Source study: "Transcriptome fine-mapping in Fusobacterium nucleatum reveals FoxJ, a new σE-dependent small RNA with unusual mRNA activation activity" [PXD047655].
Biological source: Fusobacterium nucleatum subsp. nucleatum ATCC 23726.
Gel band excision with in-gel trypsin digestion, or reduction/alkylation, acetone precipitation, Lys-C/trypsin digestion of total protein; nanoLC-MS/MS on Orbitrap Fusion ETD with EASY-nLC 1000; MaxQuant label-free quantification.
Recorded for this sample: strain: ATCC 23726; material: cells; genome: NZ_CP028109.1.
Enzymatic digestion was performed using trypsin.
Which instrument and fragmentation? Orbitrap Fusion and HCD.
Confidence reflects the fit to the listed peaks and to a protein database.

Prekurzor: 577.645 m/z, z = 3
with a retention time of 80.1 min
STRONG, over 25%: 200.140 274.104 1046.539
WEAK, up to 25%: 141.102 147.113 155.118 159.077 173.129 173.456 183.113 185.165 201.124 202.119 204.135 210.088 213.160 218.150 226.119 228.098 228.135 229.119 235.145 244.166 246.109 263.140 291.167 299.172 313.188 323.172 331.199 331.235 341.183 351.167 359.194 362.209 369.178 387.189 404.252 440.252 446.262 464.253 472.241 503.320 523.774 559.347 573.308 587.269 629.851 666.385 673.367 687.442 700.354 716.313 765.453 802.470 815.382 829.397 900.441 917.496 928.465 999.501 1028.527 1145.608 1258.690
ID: NIGTSLVEDDKLDLAK, 0.99
PTMs: none; Molecular formula: C74H127N19O28; Share of listed intensity explained: 53%; Bonds covered: 13 of 15; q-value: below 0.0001; Protein: Phosphoglycerate kinase (pgk, Q8RFN7); Organism: Fusobacterium nucleatum
Assigned peaks:
y1	147.113
y2	218.150
y3	331.235
y4	446.262
y5	559.347
y6	687.442
y7	802.470
y8	917.496
y9	1046.539
y9^2+	523.774
y10	1145.608
y10^2+	573.308
y11	1258.690
y11^2+	629.851
y12^2+	673.367
b2	228.135
y2-17	201.124
y9-18	1028.527
b4-17	369.178
a2	200.140
internal GT	159.077
internal LV-28	185.165
internal LV	213.160
internal GTS-18	228.098
internal VE	229.119
internal GTS	246.109
internal IGTS	359.194
internal DDKL	472.241